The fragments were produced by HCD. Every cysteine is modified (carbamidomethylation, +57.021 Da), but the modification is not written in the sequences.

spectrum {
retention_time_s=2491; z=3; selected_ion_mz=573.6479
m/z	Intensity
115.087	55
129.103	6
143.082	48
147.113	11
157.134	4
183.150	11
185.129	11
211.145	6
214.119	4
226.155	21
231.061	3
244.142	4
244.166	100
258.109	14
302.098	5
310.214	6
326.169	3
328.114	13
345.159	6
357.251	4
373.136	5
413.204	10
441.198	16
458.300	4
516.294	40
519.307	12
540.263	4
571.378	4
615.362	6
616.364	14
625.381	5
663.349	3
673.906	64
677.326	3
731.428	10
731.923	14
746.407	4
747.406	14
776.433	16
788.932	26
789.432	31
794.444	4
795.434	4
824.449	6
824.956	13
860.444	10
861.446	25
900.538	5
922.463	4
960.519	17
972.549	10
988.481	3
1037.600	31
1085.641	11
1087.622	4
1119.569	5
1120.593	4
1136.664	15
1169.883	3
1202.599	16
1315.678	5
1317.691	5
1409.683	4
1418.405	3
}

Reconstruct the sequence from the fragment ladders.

The precursor at m/z 573.6479, charge 3+, has a neutral mass of 1717.922 Da.

Here is the y series, read from the C-terminus and starting from water plus a proton (19.018):
y1 147.113: +128.095 = K
y2 244.166: +97.053 = P
y3 357.251: +113.085 = L/I
y4 458.300: +101.049 = T
y5 571.378: +113.078 = L/I
y? 900.538: +329.160 = a gap, left open
y? 1037.600: +137.062 = H
y? 1136.664: +99.064 = V
The whole peptide (MH+) lies 582.27 above the last y ion, matching a gap, left open

b ladder, starting at 1.007 for a proton, read from the N-terminus:
b2 143.082: +142.075 = a gap consistent with A + A
b3 258.109: +115.027 = D
b4 373.136: +115.027 = D

Given the precursor mass, the b ion at 373.136 and the y ion at 1136.664 break bonds that are 210.14 apart: possibly L/I + P (order not shown)

The steps fix [gap 142.075]DD[gap 210.14]VH[gap 329.160]LTLPK, where a mass stands for residues that they leave open. I and L are not distinguished.

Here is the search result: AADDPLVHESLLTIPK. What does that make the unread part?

AA accounts for the 142.075 gap (calc. 142.074).
PL accounts for the 210.14 gap (calc. 210.137).
ESL accounts for the 329.160 gap (calc. 329.159).
The peptide's calculated mass is 1717.925 Da.

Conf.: confident, 99%
Peak annotations: a_2 at 115.087; y_1-H2O at 129.103; b_2 at 143.082; y_1 at 147.113; internal PL-CO at 183.150; internal PL at 211.145; y_2-H2O at 226.155; internal DD at 231.061; y_2 at 244.166; b_3 at 258.109; internal ADD at 302.098; internal PLV at 310.214; internal DPL at 326.169; internal DDP at 328.114; y_3 at 357.251; b_4 at 373.136; internal DDPL at 441.198; y_4 at 458.300; y_9++ at 519.307; y_5 at 571.378; y_11++ at 625.381; internal PLVHES at 663.349; y_12++ at 673.906; y_13++ at 731.428; y_13++ iso1 at 731.923; y_14++ at 788.932; y_14++ iso1 at 789.432; y_15++ at 824.449; y_8 at 900.538; y_9 at 1037.600; y_10 at 1136.664